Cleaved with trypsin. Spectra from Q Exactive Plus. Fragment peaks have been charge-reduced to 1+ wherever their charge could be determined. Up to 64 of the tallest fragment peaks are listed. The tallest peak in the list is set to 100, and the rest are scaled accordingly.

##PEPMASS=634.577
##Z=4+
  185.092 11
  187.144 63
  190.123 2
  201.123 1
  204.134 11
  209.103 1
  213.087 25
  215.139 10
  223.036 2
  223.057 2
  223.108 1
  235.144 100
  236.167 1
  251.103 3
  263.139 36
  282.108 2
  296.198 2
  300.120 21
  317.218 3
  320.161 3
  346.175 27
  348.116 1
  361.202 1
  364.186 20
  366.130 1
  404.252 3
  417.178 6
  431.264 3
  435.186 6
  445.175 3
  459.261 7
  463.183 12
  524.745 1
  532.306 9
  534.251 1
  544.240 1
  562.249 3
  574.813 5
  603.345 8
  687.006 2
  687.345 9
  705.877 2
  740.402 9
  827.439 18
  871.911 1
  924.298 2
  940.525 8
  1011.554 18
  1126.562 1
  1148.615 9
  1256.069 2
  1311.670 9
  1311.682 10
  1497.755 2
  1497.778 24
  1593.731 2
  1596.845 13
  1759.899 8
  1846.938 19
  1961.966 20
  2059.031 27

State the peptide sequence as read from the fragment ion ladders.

The neutral mass is 2534.279 Da for the 4+ precursor at m/z 634.577.

y series, C-terminal residue first, counted from water plus a proton (19.018):
y2 204.134: +185.116 = a gap, perhaps G + K
y3 317.218: +113.084 = L/I
y4 404.252: +87.034 = S
y? 532.306: +128.054 = a gap, perhaps Q, or A + G
y? 603.345: +71.039 = A
y? 740.402: +137.057 = H
y? 827.439: +87.037 = S
y? 940.525: +113.086 = L/I
y? 1011.554: +71.029 = A
y? 1148.615: +137.061 = H
y? 1311.682: +163.067 = Y
y? 1497.778: +186.096 = a gap, perhaps W, or S + V
y? 1596.845: +99.067 = V
y? 1759.899: +163.054 = Y
y? 1846.938: +87.039 = S
y? 1961.966: +115.028 = D
y? 2059.031: +97.065 = P
Spacing between the final y ion and MH+: 476.26 = a gap of unknown composition

Here is the b series, read from the N-terminus and starting from a proton (1.007):
b2 263.139: +262.132 = a gap, perhaps V + Y
b3 364.186: +101.047 = T

Across the two ladders, b 364.186 to the complement of y 2059.031: 113.08 = L/I

From these steps alone: <262.132>TLPDSYV<186.096>YHALSHA<128.054>SL<185.116>. Leu and Ile weigh the same, so both are written L.

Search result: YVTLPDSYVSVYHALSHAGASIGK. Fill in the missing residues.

- YV: calculated 262.132, observed 262.132
- SV: calculated 186.100, observed 186.096
- GA: calculated 128.059, observed 128.054
- GK: calculated 185.116, observed 185.116
The whole peptide comes to 2534.281 Da, against 2534.279 measured.

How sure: confident
Identified fragments: internal PD-CO (185.092), internal TL-CO (187.144), internal VT (201.123), y2 (204.134), internal HA (209.103), internal PD (213.087), internal TL (215.139), internal SY-CO (223.108), a2 (235.144), internal SY (251.103), b2 (263.139), internal PDS-H2O (282.108), internal PDS (300.120), y3 (317.218), b3-H2O (346.175), internal DSY-H2O (348.116), b3 (364.186), internal DSY (366.130), y4 (404.252), b4-H2O (459.261), internal PDSY (463.183), y6 (532.306), internal PDSYV (562.249), y12++ (574.813), y7 (603.345), y20+++ (687.006), y14++ (705.877), y8 (740.402), y9 (827.439), y10 (940.525), y11 (1011.554), y12 (1148.615), y13 (1311.682), y15 (1497.778), y16 (1596.845), y17 (1759.899), y18 (1846.938), y19 (1961.966), y20 (2059.031)